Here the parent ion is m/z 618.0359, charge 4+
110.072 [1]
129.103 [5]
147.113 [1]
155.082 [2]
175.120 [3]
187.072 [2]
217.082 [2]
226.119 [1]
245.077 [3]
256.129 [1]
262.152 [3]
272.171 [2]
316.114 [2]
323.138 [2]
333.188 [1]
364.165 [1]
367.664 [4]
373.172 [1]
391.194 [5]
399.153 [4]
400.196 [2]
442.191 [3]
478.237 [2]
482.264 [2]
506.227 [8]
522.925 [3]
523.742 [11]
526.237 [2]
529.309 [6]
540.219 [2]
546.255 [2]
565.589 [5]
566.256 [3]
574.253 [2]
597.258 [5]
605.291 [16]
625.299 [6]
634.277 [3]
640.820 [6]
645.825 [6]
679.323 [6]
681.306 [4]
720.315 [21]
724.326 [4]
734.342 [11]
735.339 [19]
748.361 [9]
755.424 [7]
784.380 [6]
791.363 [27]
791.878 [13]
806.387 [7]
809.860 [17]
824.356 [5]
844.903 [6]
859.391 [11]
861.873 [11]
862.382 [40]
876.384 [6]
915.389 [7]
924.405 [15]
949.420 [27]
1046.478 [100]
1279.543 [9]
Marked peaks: y(10) 1046.478; y(8) 862.382; y(7) 791.363; y(9) 949.420; y(6) 720.315; y(15)++ 809.860; y(5) 605.291; b(18)-NH3++ 924.405; y(16)++ 859.391; y(10)++ 523.742; y(4) 506.227; b(6)-H2O 597.258; y(3) 391.194; b(7)-H2O++ 367.664; internal ED 245.077; y(2) 262.152; y(1) 175.120; internal PSAAD 442.191; internal ES 217.082; internal EDA 316.114; internal GE 187.072; imm. H 110.072; internal PSA 256.129
Best candidate: QATGEQHVEEDAKPSAADVDESR
P(correct): 99%
Runners-up: none
Formula: C99H157N31O43 | Share of listed intensity explained: 62% | Bonds covered: 12 of 22 | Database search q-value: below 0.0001 | Neutral mass: 2468.114 Da | Residues the ladder does not order: Q1-H7, E9-K13

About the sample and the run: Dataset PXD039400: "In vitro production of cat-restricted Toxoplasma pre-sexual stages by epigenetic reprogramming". The study's record names Homo sapiens and Toxoplasma gondii RH. The peptides result from digestion with trypsin. Spectrometer: Q Exactive HF.